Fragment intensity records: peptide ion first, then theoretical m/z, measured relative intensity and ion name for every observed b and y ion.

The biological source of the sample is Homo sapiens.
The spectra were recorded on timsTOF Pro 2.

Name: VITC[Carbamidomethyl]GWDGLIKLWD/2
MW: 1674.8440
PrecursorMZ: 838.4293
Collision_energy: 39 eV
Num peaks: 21
314.207 26 b3+
320.124 62 y2+
433.208 35 y3+
474.238 43 b4+
561.303 100 y4+
674.387 40 y5+
717.339 30 b6+
787.471 20 y6+
832.366 25 b7+
844.493 21 y7+
889.387 26 b8+
959.520 22 y8+
1002.471 32 b9+
1115.555 5 b10+
1145.599 38 y9+
1202.620 32 y10+
1243.650 43 b11+
1356.734 65 b12+
1362.651 19 y11+
1463.699 23 y12+
1576.783 17 y13+

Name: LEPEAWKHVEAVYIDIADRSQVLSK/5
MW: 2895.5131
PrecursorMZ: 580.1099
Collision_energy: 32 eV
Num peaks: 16
347.229 55 y3+
469.229 60 b4+
502.280 57 y9++
558.822 56 y10++
610.309 100 b10++
616.336 73 y11++
645.828 53 b11++
661.388 48 y6+
672.878 76 y12++
695.362 39 b12++
803.944 17 y14++
817.489 73 y7+
839.462 81 y15++
947.491 83 b16++
1003.553 76 y9+
1290.648 28 b11+

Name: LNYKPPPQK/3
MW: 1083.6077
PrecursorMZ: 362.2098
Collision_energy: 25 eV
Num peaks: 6
372.224 100 y3+
469.277 41 y4+
486.269 26 y8++
519.293 21 b4+
566.330 39 y5+
694.425 30 y6+

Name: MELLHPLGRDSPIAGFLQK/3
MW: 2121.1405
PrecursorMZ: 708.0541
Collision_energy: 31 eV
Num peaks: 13
261.090 70 b2+
374.174 100 b3+
625.322 34 b11++
730.390 77 b13++
749.922 85 y14++
794.419 46 b15++
818.452 93 y15++
834.454 49 b7+
874.994 77 y16++
924.495 83 b17++
931.536 72 y17++
988.525 77 b18++
996.057 48 y18++

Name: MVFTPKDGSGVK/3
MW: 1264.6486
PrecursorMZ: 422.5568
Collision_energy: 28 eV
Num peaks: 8
394.219 80 y8++
444.743 100 y9++
447.256 77 y5+
562.283 7 y6+
690.378 57 y7+
787.431 63 y8+
888.479 84 y9+
1035.547 40 y10+

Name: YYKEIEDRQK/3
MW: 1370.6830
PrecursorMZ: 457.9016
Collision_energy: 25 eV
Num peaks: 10
216.140 30 y3++
431.272 25 y3+
459.238 84 y7++
523.285 100 y8++
584.271 21 b4+
604.817 52 y9++
675.342 22 y5+
788.426 15 y6+
826.398 23 b6+
917.469 17 y7+